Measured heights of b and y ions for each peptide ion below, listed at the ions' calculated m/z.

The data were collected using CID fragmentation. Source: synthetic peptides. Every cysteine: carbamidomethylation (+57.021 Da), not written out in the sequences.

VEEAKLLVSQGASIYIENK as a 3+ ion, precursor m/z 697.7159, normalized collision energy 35
229.118 12 b2
252.145 3 y4 2+
261.156 13 y2
279.150 1 b5 2+
358.161 9 b3
390.198 17 y3
390.219 17 y6 2+
392.234 6 b7 2+
429.198 12 b4
433.735 9 y7 2+
441.768 7 b8 2+
469.253 16 y8 2+
485.284 9 b9 2+
503.282 26 y4
549.314 10 b10 2+
557.293 12 b5
561.793 15 y10 2+
605.309 37 y11 2+
613.343 31 b12 2+
656.859 40 b13 2+
666.346 92 y5
670.377 46 b6
711.385 3 y13 2+
713.401 14 b14 2+
767.927 9 y14 2+
779.430 25 y6
783.461 18 b7
794.933 22 b15 2+
831.975 20 y15 2+
851.475 31 b16 2+
866.462 41 y7
867.493 32 y16 2+
882.529 62 b8
915.996 17 b17 2+
932.015 100 y17 2+
937.499 29 y8
969.562 13 b9
973.017 38 b18 2+
994.520 22 y9
996.536 19 y18 2+
1097.620 5 b10
1122.579 8 y10
1154.642 3 b11
1209.611 3 y11
1225.679 1 b12
1308.679 1 y12
1312.711 1 b13

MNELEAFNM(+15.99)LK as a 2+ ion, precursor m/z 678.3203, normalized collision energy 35
246.091 15 b2
260.197 4 y2
334.675 1 y5 2+
370.194 1 y6 2+
375.133 28 b3
407.232 8 y3
434.715 1 y7 2+
488.217 22 b4
491.257 1 y8 2+
521.275 46 y4
555.779 4 y9 2+
612.800 7 y10 2+
617.260 28 b5
668.344 52 y5
688.297 7 b6
739.381 89 y6
835.365 12 b7
868.423 100 y7
949.408 3 b8
981.507 45 y8
1096.444 5 b9
1110.550 29 y9
1209.528 12 b10
1224.593 5 y10

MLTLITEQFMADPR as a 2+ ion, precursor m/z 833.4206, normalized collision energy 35
245.132 17 b2
272.172 74 y2
346.180 4 b3
387.199 27 y3
458.236 19 y4
459.264 20 b4
497.227 5 y8 2+
547.750 2 y9 2+
572.348 33 b5
589.276 44 y5
604.292 20 y10 2+
660.834 33 y11 2+
673.395 22 b6
711.358 36 y12 2+
736.345 60 y6
767.900 45 y13 2+
864.403 44 y7
930.496 25 b8
993.446 43 y8
1077.565 69 b9
1094.494 100 y9
1207.578 39 y10
1208.605 48 b10
1279.642 59 b11
1320.662 10 y11
1394.669 94 b12
1421.709 24 y12
1491.722 9 b13

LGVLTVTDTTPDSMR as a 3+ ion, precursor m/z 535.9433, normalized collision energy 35
171.113 2 b2
175.119 1 y1
197.099 1 y3 2+
270.181 8 b3
303.139 84 y5 2+
306.159 1 y2
353.663 6 y6 2+
383.265 10 b4
393.191 2 y3
404.187 2 y7 2+
461.700 2 y8 2+
484.313 7 b5
508.218 16 y4
512.224 11 y9 2+
561.758 2 y10 2+
583.381 9 b6
605.271 100 y5
612.282 8 y11 2+
668.824 8 y12 2+
684.429 2 b7
706.319 4 y6
718.359 4 y13 2+
746.869 5 y14 2+
799.456 3 b8
807.367 1 y7
900.504 5 b9
922.393 1 y8
1001.551 19 b10
1023.441 1 y9

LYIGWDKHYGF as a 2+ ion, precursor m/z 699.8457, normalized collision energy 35
223.108 2 y2
277.155 34 b2
326.166 1 y5 2+
383.680 1 y6 2+
386.171 14 y3
390.239 6 b3
447.260 4 b4
476.719 8 y7 2+
505.230 14 y8 2+
507.264 11 b8 2+
523.230 16 y4
561.772 100 y9 2+
588.795 45 b9 2+
617.306 49 b10 2+
633.340 7 b5
643.304 27 y10 2+
651.325 23 y5
748.366 8 b6
766.352 23 y6
876.461 4 b7
952.431 19 y7
1009.453 57 y8
1013.520 7 b8
1122.537 26 y9
1176.584 2 b9
1233.605 1 b10
1285.600 1 y10

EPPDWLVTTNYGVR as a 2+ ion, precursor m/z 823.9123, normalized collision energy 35
274.187 2 y2
324.155 1 b3
331.209 6 y3
439.182 1 b4
455.243 1 y8 2+
494.272 10 y4
604.825 2 y10 2+
608.315 32 y5
625.262 2 b5
709.363 21 y6
710.865 18 y12 2+
738.346 5 b6
759.391 4 y13 2+
810.410 100 y7
837.414 5 b7
909.479 70 y8
938.462 1 b8
1022.563 53 y9
1039.510 2 b9
1153.552 1 b10
1208.642 7 y10
1316.616 1 b11
1323.669 1 y11
1373.637 1 b12
1420.722 5 y12
1472.706 1 b13

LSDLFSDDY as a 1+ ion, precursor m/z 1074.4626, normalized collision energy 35
316.150 5 b3
412.135 1 y3
429.234 6 b4
499.167 5 y4
576.303 39 b5
646.235 32 y5
663.335 14 b6
759.320 10 y6
778.362 31 b7
874.346 7 y7
893.389 100 b8
961.379 2 y8

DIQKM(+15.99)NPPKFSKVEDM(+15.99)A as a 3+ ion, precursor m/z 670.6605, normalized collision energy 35
229.118 6 b2
237.090 7 y2
352.117 4 y3
357.177 5 b3
398.181 1 y7 2+
422.205 1 b7 2+
470.731 1 b8 2+
481.160 2 y4
485.272 3 b4
534.779 2 b9 2+
535.763 1 y9 2+
580.228 4 y5
584.289 7 y10 2+
608.313 7 b10 2+
632.816 100 y11 2+
651.829 7 b11 2+
689.837 7 y12 2+
708.323 3 y6
715.877 6 b12 2+
746.350 23 b6
763.355 31 y13 2+
765.411 11 b13 2+
795.355 35 y7
827.402 48 y14 2+
829.932 27 b14 2+
843.403 3 b7
887.446 53 b15 2+
891.432 27 y15 2+
940.456 1 b8
942.424 15 y8
960.963 1 b16 2+
1068.551 1 b9
1070.519 4 y9
1167.571 5 y10
1215.619 1 b10
1264.624 2 y11
1302.651 1 b11
1378.667 1 y12
1525.703 1 y13
1529.814 1 b13

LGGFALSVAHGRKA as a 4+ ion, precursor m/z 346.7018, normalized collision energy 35
125.422 1 y3 3+
144.429 1 y4 3+
171.113 2 b2
190.115 1 y5 3+
213.794 1 y6 3+
216.140 1 y4 2+
218.150 6 y2
228.134 1 b3
246.817 2 y7 3+
275.828 20 y8 3+
284.669 3 y5 2+
313.523 11 y9 3+
320.188 10 y6 2+
369.722 14 y7 2+
374.251 1 y3
375.203 5 b4
386.224 1 y11 3+
389.552 1 b12 3+
405.232 4 y12 3+
413.238 100 y8 2+
424.239 6 y13 3+
431.272 1 y4
432.251 2 b13 3+
446.240 38 b5
469.780 19 y9 2+
477.264 1 b10 2+
505.299 1 y10 2+
505.775 1 b11 2+
559.324 4 b6
568.331 1 y5
583.825 1 b12 2+
607.344 1 y12 2+
639.369 1 y6
646.356 1 b7
738.437 1 y7
745.424 1 b8